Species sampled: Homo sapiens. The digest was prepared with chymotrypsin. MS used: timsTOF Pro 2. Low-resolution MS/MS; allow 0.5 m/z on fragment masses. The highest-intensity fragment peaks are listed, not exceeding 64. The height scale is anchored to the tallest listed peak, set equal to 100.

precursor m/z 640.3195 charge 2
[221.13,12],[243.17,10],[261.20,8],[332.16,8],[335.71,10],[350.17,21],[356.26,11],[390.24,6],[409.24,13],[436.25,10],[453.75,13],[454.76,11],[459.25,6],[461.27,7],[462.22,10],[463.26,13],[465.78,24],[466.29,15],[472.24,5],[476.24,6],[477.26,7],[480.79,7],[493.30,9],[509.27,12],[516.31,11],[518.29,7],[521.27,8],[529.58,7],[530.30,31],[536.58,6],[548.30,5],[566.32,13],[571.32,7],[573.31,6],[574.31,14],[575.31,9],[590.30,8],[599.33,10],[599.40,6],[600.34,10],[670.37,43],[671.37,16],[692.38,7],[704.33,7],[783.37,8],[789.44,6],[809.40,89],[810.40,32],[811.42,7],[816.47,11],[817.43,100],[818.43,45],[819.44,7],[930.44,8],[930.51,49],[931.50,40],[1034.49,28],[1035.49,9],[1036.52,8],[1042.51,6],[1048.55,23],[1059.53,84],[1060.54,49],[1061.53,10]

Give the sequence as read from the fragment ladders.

The 2+ precursor at m/z 640.3195 corresponds to a neutral mass of 1278.624 Da.

With water plus a proton (19.018) as the starting point, the y ladder from the C-terminus reads:
y2 221.13: +202.11 = possibly A + M, or D + S, or T + T
y3 350.17: +129.04 = E
y4 463.26: +113.09 = L/I
y 810.40: +347.14 = a gap, left open
From the last y ion up to MH+: 469.23 = a gap, left open

Reading from the N-terminal end, the b series starts at a proton (1.007):
b2 243.17: +242.16 = possibly E + L/I, or K/Q + N
b3 356.26: +113.09 = L/I
b5 599.33: +243.07 = possibly D + K/Q, or E + N, or G + W, or R + S
b6 670.37: +71.04 = A
b7 817.43: +147.06 = F
b8 930.51: +113.08 = L/I
b9 1059.53: +129.02 = E
Last b -> MH+ - H2O (whole peptide): 202.09 = possibly A + M, or D + S, or T + T

Given the precursor mass, the b ion at 356.26 and the y ion at 810.40 break bonds that are 113.98 apart: N
Given the precursor mass, the b ion at 599.33 and the y ion at 810.40 break bonds that are 129.09 apart: E

These singly charged ions give only part of the sequence: (242.16 Da)LNEAFLE(202.11 Da). Read L as L or I.

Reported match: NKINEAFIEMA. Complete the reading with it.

NK accounts for the 242.16 gap (calc. 242.138).
MA accounts for the 202.11 gap (calc. 202.078).
Whole peptide: calculated 1278.628 Da, measured 1278.624.

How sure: 99%
Annotation: 221.13 (y2), 243.17 (b2), 332.16 (y3-H2O), 335.71 (b6²⁺), 350.17 (y3), 356.26 (b3), 409.24 (b7²⁺), 463.26 (y4), 465.78 (b8²⁺), 530.30 (b9²⁺), 571.32 (a5), 599.33 (b5), 670.37 (b6), 671.37 (b6 iso1), 789.44 (a7), 810.40 (y7), 811.42 (y7 iso1), 817.43 (b7), 818.43 (b7 iso1), 930.51 (b8), 1042.51 (b9-NH3), 1059.53 (b9), 1060.54 (b9 iso1)